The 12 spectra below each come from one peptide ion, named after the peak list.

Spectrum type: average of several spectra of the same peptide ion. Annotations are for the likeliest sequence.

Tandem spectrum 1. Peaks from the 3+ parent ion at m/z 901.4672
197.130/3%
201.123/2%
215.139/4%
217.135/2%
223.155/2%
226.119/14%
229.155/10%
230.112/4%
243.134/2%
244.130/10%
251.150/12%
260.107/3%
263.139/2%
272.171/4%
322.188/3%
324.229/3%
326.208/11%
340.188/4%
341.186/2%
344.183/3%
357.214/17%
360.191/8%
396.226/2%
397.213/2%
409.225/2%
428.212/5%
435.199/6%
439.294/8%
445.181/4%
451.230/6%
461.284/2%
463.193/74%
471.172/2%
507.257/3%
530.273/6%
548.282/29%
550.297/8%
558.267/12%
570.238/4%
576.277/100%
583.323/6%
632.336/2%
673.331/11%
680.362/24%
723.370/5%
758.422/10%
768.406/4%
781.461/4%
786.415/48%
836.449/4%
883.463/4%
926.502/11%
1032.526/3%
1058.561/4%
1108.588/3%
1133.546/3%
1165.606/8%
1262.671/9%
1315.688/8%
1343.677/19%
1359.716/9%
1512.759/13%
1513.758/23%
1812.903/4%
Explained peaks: 260.107 -> b3, 272.171 -> y2, 409.225 -> y3, 558.267 -> b10-H2O^2+, 680.362 -> y11^2+, 723.370 -> y5, 836.449 -> y6, 1058.561 -> y17^2+, 1133.546 -> b10, 1165.606 -> y9, 1262.671 -> y10, 1315.688 -> a12, 1343.677 -> b12, 1359.716 -> y11
Candidates:
- GAMLDVFNREPLPPESLLWQHPR 0.90
Mods: none

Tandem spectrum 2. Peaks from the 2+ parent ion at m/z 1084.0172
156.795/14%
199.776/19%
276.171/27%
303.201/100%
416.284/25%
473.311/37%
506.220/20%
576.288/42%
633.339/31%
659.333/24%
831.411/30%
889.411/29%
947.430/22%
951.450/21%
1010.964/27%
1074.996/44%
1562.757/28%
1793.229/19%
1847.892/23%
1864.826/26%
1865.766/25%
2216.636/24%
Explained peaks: 276.171 -> b2, 303.201 -> y3, 416.284 -> y4, 473.311 -> y5, 506.220 -> b4, 633.339 -> y6, 831.411 -> y15^2+, 947.430 -> b8, 1010.964 -> b18^2+, 1074.996 -> precursor-H2O^2+, 1562.757 -> y14, 1864.826 -> b16
Candidates:
- FKDDVNEVRNGMEC[Carbamidomethyl]GIGVK 0.99
Mods: carbamidomethylation on C14 | Protein's organism: Escherichia coli

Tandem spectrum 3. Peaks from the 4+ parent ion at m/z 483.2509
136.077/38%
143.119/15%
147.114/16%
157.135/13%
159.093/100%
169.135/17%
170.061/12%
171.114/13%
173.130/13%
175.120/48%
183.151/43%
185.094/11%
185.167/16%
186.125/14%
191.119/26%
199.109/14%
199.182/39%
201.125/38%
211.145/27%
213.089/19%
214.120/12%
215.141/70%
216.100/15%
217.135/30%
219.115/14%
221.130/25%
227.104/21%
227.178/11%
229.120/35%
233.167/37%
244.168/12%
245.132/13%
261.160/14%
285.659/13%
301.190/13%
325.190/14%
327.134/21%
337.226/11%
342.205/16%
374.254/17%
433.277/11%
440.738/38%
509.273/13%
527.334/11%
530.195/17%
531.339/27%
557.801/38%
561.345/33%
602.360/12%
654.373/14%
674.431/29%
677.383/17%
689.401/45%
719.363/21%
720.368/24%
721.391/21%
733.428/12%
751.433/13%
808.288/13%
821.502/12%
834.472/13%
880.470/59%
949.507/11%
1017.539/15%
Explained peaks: 159.093 -> imm. W, 175.120 -> y1, 191.119 -> a2, 219.115 -> b2, 325.190 -> internal PLN, 327.134 -> internal PDN, 374.254 -> y3, 509.273 -> y9^2+, 557.801 -> y10^2+, 602.360 -> y5, 689.401 -> y6, 1017.539 -> y9
Candidates:
- FAPLNSWPDNVSLDKAR 0.90
Mods: none | Protein's organism: Escherichia coli

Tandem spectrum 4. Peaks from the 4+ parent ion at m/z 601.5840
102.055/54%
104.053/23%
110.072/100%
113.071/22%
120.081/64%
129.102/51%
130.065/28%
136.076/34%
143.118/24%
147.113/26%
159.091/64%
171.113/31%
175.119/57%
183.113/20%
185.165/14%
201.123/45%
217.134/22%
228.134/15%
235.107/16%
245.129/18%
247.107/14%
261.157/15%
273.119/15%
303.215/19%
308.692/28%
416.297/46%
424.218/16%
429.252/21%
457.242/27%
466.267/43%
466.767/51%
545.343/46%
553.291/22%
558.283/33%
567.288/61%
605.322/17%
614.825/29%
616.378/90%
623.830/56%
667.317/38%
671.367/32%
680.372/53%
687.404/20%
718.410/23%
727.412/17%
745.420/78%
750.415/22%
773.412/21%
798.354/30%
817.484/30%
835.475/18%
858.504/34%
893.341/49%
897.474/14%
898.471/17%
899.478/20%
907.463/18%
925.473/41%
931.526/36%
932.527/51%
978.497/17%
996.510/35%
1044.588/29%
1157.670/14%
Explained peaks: 102.055 -> a1, 110.072 -> imm. H, 159.091 -> imm. W, 175.119 -> y1, 201.123 -> a2, 228.134 -> internal VQ, 303.215 -> y2, 308.692 -> y5^2+, 416.297 -> y3, 545.343 -> y4, 558.283 -> b10-H2O^2+, 567.288 -> b10^2+, 614.825 -> b11-H2O^2+, 616.378 -> y5, 623.830 -> b11^2+, 671.367 -> b12-H2O^2+, 680.372 -> b12^2+, 727.412 -> y6-H2O, 745.420 -> y6, 773.412 -> b13^2+, 858.504 -> y7, 897.474 -> a8, 907.463 -> b8-H2O, 925.473 -> b8, 978.497 -> b9-H2O, 996.510 -> b9, 1044.588 -> y8, 1157.670 -> y9
Candidates:
- EVQRPSIDAHLLWLEAELKR 0.99
Mods: none

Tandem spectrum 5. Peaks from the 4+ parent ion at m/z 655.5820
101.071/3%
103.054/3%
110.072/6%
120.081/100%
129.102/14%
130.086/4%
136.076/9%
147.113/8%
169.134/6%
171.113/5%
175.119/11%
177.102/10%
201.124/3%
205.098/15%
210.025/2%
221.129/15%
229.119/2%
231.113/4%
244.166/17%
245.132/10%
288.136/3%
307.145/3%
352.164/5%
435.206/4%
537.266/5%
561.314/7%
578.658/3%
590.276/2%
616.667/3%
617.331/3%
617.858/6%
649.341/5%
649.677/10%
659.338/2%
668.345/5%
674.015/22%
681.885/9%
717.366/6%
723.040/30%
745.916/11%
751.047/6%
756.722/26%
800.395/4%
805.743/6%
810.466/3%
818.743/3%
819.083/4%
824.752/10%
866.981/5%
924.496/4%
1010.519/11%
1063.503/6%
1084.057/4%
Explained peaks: 101.071 -> imm. Q, 110.072 -> imm. H, 120.081 -> imm. F, 175.119 -> y1, 177.102 -> a2, 205.098 -> b2, 352.164 -> b3, 435.206 -> b4-H2O, 561.314 -> y9^2+, 616.667 -> y15^3+, 617.858 -> y10^2+, 674.015 -> y17^3+, 681.885 -> y11^2+, 723.040 -> y18^3+, 745.916 -> y12^2+, 756.722 -> y19^3+, 805.743 -> y20^3+, 824.752 -> y21^3+, 866.981 -> y14^2+, 924.496 -> y15^2+, 1010.519 -> y17^2+, 1084.057 -> y18^2+
Candidates:
- FGFTFGDDNKQQILNSRPEHIR 0.99
Mods: none

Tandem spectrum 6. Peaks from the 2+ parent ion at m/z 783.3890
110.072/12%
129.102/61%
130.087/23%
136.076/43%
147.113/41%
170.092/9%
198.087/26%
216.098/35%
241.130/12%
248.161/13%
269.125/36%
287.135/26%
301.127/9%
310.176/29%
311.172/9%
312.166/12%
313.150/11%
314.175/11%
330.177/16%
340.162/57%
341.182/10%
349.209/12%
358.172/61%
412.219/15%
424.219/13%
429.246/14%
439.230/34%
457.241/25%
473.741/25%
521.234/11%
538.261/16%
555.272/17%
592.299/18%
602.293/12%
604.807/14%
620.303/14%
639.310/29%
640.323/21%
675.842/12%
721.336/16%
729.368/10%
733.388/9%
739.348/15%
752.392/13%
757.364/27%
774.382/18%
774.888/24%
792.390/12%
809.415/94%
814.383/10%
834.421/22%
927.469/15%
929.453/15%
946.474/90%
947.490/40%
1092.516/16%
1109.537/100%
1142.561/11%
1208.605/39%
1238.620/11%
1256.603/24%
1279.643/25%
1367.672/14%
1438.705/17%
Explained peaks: 110.072 -> imm. H, 129.102 -> y1-H2O, 130.087 -> y1-NH3, 136.076 -> imm. Y, 147.113 -> y1, 198.087 -> b3-H2O, 216.098 -> b3, 269.125 -> b4-H2O, 287.135 -> b4, 301.127 -> internal YH, 310.176 -> y2, 330.177 -> a5, 340.162 -> b5-H2O, 358.172 -> b5, 424.219 -> y3, 429.246 -> a6, 439.230 -> b6-H2O, 457.241 -> b6, 473.741 -> y8^2+, 521.234 -> y4-NH3, 538.261 -> y4, 555.272 -> y9^2+, 602.293 -> b7-H2O, 604.807 -> y10^2+, 620.303 -> b7, 639.310 -> y5, 640.323 -> y11^2+, 675.842 -> y12^2+, 729.368 -> a8, 739.348 -> b8-H2O, 752.392 -> y6, 757.364 -> b8, 774.382 -> precursor-H2O^2+, 774.888 -> precursor-H2O^2+ M+1, 792.390 -> y7-NH3, 809.415 -> y7, 814.383 -> b9, 927.469 -> b10, 929.453 -> y8-NH3, 946.474 -> y8, 947.490 -> y8 M+1, 1092.516 -> y9-NH3, 1109.537 -> y9, 1142.561 -> b12, 1208.605 -> y10, 1256.603 -> b13, 1279.643 -> y11
Candidates:
- GGTAAVYHGLTNNYK 0.99
Mods: none

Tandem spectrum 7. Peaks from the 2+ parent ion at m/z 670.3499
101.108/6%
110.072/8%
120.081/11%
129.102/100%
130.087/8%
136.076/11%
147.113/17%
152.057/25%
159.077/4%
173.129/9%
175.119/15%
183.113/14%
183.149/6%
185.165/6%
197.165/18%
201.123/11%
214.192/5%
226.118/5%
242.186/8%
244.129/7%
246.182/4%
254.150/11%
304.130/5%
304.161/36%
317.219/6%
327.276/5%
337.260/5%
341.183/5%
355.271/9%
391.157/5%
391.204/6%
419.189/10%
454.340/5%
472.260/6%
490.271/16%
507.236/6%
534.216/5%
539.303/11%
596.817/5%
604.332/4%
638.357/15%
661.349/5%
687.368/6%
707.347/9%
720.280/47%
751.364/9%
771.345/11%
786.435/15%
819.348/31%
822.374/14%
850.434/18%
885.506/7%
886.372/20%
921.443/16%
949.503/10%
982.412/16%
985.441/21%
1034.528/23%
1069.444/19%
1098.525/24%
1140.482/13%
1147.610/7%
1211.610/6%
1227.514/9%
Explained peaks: 101.108 -> imm. K, 120.081 -> imm. F, 129.102 -> y1-H2O, 130.087 -> y1-NH3, 147.113 -> y1, 246.182 -> y2, 317.219 -> y3, 472.260 -> b4-H2O, 490.271 -> b4, 539.303 -> y10^2+, 596.817 -> y11^2+, 604.332 -> y6, 638.357 -> precursor-CH4SO^2+, 661.349 -> precursor-H2O^2+, 687.368 -> y7-CH4SO, 751.364 -> y7, 786.435 -> y8-CH4SO, 850.434 -> y8, 885.506 -> y9-CH4SO, 949.503 -> y9
Candidates:
- FDKVVM[Oxidation]TADAVK 0.99
Mods: oxidation on M6 | Protein's organism: Escherichia coli

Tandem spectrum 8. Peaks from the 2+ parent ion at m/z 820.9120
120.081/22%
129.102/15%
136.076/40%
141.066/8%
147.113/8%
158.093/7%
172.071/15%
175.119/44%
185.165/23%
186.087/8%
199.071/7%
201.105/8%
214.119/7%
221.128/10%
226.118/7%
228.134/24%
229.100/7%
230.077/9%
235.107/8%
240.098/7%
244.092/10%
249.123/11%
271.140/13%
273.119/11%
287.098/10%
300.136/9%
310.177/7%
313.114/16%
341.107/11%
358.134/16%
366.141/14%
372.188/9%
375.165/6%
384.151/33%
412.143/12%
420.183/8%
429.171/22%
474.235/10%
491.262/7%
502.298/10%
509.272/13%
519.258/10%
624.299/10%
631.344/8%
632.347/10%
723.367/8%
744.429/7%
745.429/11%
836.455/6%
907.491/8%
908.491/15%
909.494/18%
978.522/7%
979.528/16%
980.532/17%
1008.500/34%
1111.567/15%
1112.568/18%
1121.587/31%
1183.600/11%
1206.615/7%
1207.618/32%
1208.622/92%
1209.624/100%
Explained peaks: 120.081 -> imm. F, 129.102 -> y1-H2O, 136.076 -> imm. Y, 147.113 -> y1, 221.128 -> a2, 249.123 -> b2, 310.177 -> y2, 491.262 -> y4-H2O, 509.272 -> y4, 624.299 -> y5, 723.367 -> y6, 836.455 -> y7, 1008.500 -> y9, 1121.587 -> y10
Candidates:
- FTGN[Deamidated]VIGDIVDAQYK 0.99
Mods: deamidation on N4 | Protein's organism: Escherichia coli

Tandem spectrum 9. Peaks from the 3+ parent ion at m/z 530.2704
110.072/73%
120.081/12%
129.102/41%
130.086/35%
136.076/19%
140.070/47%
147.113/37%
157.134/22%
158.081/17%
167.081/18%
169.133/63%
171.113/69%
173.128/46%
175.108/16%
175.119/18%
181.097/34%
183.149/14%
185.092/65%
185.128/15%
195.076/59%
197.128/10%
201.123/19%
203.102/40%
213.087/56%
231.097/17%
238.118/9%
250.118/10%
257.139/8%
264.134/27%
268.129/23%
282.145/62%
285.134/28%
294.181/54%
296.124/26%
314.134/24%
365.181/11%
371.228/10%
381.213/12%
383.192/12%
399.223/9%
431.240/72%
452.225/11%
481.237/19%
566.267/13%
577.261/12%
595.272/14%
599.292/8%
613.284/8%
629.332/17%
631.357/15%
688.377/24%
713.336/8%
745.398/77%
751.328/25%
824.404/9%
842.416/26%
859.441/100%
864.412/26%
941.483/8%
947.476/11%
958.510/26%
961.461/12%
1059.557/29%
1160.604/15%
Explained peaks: 110.072 -> imm. H, 120.081 -> imm. F, 129.102 -> y1-H2O, 130.086 -> y1-NH3, 147.113 -> y1, 173.128 -> internal TV-CO, 201.123 -> internal TV, 203.102 -> a2, 213.087 -> b2-H2O, 231.097 -> b2, 257.139 -> internal HF-CO, 285.134 -> internal HF, 294.181 -> y2, 314.134 -> b3-H2O, 399.223 -> internal PTTV, 431.240 -> y3, 613.284 -> b6-H2O, 629.332 -> y12^2+, 631.357 -> y5, 688.377 -> y6, 713.336 -> b14-NH3^2+, 745.398 -> y7, 842.416 -> y8-NH3, 859.441 -> y8, 941.483 -> y9-NH3, 958.510 -> y9, 1059.557 -> y10, 1160.604 -> y11
Candidates:
- ETTPTTVNGGTVHFK 0.99
Mods: none

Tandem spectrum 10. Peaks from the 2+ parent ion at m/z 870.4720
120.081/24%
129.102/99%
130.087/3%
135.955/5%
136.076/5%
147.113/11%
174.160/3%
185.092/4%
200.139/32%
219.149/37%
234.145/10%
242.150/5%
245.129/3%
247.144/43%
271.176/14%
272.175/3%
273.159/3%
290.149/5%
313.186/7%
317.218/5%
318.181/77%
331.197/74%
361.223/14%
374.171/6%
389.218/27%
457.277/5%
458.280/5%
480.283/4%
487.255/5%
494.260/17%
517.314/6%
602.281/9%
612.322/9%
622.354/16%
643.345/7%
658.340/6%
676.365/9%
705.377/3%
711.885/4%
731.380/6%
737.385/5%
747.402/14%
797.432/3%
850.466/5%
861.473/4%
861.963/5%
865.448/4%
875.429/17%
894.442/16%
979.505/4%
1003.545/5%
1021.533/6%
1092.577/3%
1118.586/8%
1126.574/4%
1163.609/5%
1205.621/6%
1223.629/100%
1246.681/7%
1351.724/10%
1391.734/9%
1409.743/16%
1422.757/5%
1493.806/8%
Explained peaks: 120.081 -> imm. F, 129.102 -> y1-H2O, 130.087 -> y1-NH3, 136.076 -> imm. Y, 147.113 -> y1, 185.092 -> internal PS, 200.139 -> internal AK, 219.149 -> a2, 234.145 -> y2, 242.150 -> internal VAA, 245.129 -> internal PF, 247.144 -> b2, 271.176 -> internal AAK, 272.175 -> internal AAK M+1, 313.186 -> y3-H2O, 318.181 -> b3, 331.197 -> y3, 361.223 -> a4, 374.171 -> internal PFE, 389.218 -> b4, 487.255 -> internal PFEL, 494.260 -> y4, 517.314 -> b5, 602.281 -> internal PFELD, 612.322 -> y10^2+, 622.354 -> y5, 676.365 -> y11^2+, 705.377 -> b12^2+, 711.885 -> y12^2+, 737.385 -> y6, 747.402 -> y13^2+, 850.466 -> y7, 861.473 -> precursor-H2O^2+, 861.963 -> precursor-NH3^2+, 979.505 -> y8, 1118.586 -> b10, 1126.574 -> y9, 1205.621 -> y10-H2O, 1223.629 -> y10, 1246.681 -> b11, 1351.724 -> y11, 1391.734 -> b12-H2O, 1409.743 -> b12, 1422.757 -> y12, 1493.806 -> y13
Candidates:
- FVAAKPFELDKYPSK 0.99
Mods: none | Protein's organism: Escherichia coli

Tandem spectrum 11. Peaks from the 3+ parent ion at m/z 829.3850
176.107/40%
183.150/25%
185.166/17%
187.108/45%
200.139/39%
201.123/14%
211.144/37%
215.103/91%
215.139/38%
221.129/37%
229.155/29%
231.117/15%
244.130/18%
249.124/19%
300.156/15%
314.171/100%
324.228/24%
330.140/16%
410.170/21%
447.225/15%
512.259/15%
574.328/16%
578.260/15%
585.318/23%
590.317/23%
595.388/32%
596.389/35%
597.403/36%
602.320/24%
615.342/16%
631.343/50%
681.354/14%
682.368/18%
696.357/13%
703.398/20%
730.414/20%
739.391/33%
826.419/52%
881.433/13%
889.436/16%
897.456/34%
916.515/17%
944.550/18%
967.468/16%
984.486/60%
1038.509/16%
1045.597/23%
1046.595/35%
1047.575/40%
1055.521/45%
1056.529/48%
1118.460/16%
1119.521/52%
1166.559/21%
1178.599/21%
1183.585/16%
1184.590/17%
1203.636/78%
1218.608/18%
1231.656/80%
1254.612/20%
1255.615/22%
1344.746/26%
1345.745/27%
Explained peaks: 221.129 -> a2, 231.117 -> b2-H2O, 249.124 -> b2, 300.156 -> internal DLA, 410.170 -> internal FFD, 447.225 -> internal FDLA, 512.259 -> y4, 682.368 -> y6, 739.391 -> y7, 826.419 -> y8, 897.456 -> y9, 967.468 -> y10-NH3, 984.486 -> y10, 1038.509 -> y11-NH3, 1055.521 -> y11, 1056.529 -> y11 M+1, 1119.521 -> y21^2+, 1166.559 -> y12-NH3, 1183.585 -> y12, 1184.590 -> y12 M+1, 1254.612 -> y13, 1255.615 -> y13 M+1
Candidates:
- FTSN[Deamidated]QMFFDLAQASASGGLNNHK 0.85
- another sequence or form 0.15
Mods: deamidation on N4

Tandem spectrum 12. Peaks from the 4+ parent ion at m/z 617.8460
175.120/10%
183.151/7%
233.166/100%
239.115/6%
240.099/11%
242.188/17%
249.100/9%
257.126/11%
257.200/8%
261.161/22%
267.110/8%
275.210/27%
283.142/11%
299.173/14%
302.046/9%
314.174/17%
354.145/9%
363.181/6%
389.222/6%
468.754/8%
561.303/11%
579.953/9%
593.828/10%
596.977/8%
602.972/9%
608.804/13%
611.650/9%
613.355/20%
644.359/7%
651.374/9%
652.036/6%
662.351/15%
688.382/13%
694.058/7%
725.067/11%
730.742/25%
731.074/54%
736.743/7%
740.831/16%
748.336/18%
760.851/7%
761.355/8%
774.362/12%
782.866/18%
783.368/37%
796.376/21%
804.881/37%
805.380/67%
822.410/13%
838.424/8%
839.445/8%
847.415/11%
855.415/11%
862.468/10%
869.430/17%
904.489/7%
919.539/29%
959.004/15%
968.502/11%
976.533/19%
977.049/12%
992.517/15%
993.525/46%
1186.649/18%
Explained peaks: 233.166 -> a2, 257.200 -> y2-H2O, 261.161 -> b2, 275.210 -> y2, 283.142 -> internal PGQ, 299.173 -> internal GQL, 389.222 -> b3, 561.303 -> y5, 593.828 -> y11^2+, 613.355 -> y17^3+, 651.374 -> y18^3+, 662.351 -> y6, 694.058 -> y19^3+, 736.743 -> y20^3+, 862.468 -> y8, 919.539 -> y17^2+, 1186.649 -> y11
Candidates:
- FIQQNPGQLKKPLNSLTNGDKK 0.90
Mods: none | Protein's organism: Escherichia coli

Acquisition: Organism(s): Escherichia coli. Fragmentation technique: HCD.